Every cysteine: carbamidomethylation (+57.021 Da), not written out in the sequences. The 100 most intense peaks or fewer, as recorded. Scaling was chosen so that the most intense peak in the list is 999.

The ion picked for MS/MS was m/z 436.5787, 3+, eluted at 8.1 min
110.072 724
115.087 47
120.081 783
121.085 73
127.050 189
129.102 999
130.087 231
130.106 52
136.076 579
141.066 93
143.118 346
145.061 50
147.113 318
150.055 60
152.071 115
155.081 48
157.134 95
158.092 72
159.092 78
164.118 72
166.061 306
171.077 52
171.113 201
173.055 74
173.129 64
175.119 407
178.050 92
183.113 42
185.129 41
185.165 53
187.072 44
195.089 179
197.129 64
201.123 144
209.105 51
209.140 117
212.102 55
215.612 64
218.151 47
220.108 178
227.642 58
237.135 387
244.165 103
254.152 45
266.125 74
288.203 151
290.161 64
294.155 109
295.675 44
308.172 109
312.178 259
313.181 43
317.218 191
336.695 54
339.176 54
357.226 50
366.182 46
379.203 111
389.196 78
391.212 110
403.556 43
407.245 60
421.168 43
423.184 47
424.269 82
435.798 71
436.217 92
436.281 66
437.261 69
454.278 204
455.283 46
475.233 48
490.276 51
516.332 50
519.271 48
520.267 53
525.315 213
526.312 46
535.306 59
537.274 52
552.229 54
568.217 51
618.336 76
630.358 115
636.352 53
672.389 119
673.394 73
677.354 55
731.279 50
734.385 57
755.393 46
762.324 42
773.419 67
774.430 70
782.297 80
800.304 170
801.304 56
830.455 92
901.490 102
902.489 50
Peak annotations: 147.113 [y1] | 317.218 [y3] | 454.278 [y4] | 227.642 [y4^2] | 525.315 [y5] | 672.389 [y6] | 336.695 [y6^2] | 830.455 [y8] | 901.490 [y9] | 403.556 [y12^3] | 237.135 [b2] | 294.155 [b3] | 407.245 [b4] | 636.352 [b7] | 129.102 [y1-H2O] | 130.087 [y1-NH3] | 618.336 [b7-H2O] | 209.140 [a2] | 266.125 [internal-AHG] | 308.172 [internal-HGL] | 110.072 [imm(H)] | 120.081 [imm(F)] | 121.085 [imm(F) 13C] | 130.106 [y1-H2O 13C] | 455.283 [y4 13C] | 673.394 [y6 13C] | 902.489 [y9 13C]
Candidates:
  VHGLAGTFAHGLK: 99%
Modifications: none
Elemental formula: C60H94N18O15
Intensity explained: 44%
Cleavages seen: 10 of 12
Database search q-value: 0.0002
Neutral mass: 1306.714 Da

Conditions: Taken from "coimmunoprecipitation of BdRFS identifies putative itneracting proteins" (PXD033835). The sample analysed here came from Brachypodium distachyon. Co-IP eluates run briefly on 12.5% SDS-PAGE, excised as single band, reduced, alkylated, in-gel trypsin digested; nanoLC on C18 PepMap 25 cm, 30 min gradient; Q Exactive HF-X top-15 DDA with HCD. Conditions of this sample: material: leaf; health: healthy; extract: co-immunoprecipitation eluate, in-gel trypsin digest. The peptides come from proteins digested with trypsin. The fragments were produced by HCD.